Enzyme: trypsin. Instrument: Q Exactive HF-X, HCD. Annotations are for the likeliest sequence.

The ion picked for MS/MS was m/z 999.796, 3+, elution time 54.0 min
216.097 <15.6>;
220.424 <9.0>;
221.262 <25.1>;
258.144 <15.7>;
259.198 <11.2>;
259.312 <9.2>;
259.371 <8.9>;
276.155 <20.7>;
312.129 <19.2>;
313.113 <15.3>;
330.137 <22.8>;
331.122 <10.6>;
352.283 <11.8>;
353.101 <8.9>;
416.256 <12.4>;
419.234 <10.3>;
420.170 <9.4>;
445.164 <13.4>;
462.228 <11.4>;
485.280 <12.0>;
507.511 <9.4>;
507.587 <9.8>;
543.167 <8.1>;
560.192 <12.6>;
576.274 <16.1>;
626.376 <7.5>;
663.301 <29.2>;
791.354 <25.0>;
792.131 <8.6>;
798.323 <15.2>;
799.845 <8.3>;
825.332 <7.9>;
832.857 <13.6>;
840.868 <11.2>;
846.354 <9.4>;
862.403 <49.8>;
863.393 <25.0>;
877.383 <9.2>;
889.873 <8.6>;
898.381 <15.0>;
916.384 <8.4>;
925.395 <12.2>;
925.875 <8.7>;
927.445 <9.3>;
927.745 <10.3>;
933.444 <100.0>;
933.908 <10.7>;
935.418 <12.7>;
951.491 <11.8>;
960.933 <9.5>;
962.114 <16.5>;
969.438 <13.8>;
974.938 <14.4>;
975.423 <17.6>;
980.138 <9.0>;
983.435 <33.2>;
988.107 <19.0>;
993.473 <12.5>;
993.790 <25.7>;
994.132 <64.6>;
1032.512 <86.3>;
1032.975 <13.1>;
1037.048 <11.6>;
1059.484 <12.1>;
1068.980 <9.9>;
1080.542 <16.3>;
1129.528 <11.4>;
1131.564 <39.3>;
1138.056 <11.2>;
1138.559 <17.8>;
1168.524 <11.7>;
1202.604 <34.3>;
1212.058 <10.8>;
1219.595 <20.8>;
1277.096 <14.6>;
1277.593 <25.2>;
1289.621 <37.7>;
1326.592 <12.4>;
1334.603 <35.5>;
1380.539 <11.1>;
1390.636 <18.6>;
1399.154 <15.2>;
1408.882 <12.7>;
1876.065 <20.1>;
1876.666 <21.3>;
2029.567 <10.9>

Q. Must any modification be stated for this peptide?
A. No modifications to list.

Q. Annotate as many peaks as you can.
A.
- y2 +EK, 276.155
- y3 +W, 462.228
- y4 +N, 576.274
- y5 +S, 663.301
- y6 +Q, 791.354
- y7 +A, 862.403
- y8 +A, 933.444
- y9 +V, 1032.512
- y10 +V, 1131.564
- y11 +A, 1202.604
- y12 +S, 1289.621
- y17 2+, 951.491
- y19 2+ +EE, 1080.542
- y20 2+ +D, 1138.056
- y21 2+ +Y, 1219.595
- y22 2+ +D, 1277.096
- y23 2+ +D, 1334.603
- b3 +NSQ, 330.137
- b4 +D, 445.164
- b5 +D, 560.192
- b11, 1380.539
- b13 2+ +TN, 798.323
- b15 2+ +LS, 898.381
- b16 2+ +A, 933.908
- b17 2+ +V, 983.435
- b18 2+ +V, 1032.975
- y2-H2O, 258.144
- y20-NH3 2+, 1129.528
- b3-H2O, 312.129
- b3-NH3, 313.113
- b5-NH3, 543.167
- b14-NH3 2+, 846.354
- b15-NH3 2+, 889.873
- b16-NH3 2+, 925.395
- b17-NH3 2+, 974.938
- b19-H2O 2+, 1059.484
- prec-H2O 3+, 993.790
- prec-NH3 3+, 994.132
- SQ internal, 216.097
- SQD internal, 331.122
- y20 2+ isotope, 1138.559
- y22 2+ isotope, 1277.593

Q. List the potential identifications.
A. NSQDDYDEERKTNLSAVVAAQSNWEK - 0.99